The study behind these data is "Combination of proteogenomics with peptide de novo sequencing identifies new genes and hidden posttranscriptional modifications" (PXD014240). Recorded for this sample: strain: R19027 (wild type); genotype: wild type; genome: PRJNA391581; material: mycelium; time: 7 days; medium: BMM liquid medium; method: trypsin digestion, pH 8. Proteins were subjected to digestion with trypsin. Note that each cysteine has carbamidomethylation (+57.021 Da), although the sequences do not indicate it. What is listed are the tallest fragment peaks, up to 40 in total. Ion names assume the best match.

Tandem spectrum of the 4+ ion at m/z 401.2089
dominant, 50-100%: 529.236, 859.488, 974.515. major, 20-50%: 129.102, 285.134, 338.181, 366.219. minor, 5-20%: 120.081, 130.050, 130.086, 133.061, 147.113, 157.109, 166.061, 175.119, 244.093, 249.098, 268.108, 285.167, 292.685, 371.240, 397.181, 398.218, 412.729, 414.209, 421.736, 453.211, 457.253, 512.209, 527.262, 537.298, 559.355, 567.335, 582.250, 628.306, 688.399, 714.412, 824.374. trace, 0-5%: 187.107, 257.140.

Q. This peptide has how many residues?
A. Number of residues: 13.

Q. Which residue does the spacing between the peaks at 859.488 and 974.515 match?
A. Peak-to-peak difference 115.027; matches aspartate (D), residue mass 115.027.

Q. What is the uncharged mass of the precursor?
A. 1600.806 Da, which is the difference m/z − 1.00728 multiplied by 4.

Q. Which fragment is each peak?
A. imm. F = 120.081, y1-H2O = 157.109, y1 = 175.119, int DQ = 244.093, b2 = 285.167, y5²⁺ = 292.685, y6²⁺ = 366.219, y3 = 371.240, b3-NH3 = 397.181, b3 = 414.209, y7-NH3²⁺ = 421.736, b4-NH3 = 512.209, b4 = 529.236, y9²⁺ = 537.298, y5-NH3 = 567.335, b5 = 628.306, y7 = 859.488, y8 = 974.515

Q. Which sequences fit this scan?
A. RQEDVDQFGRPVR, probability 0.99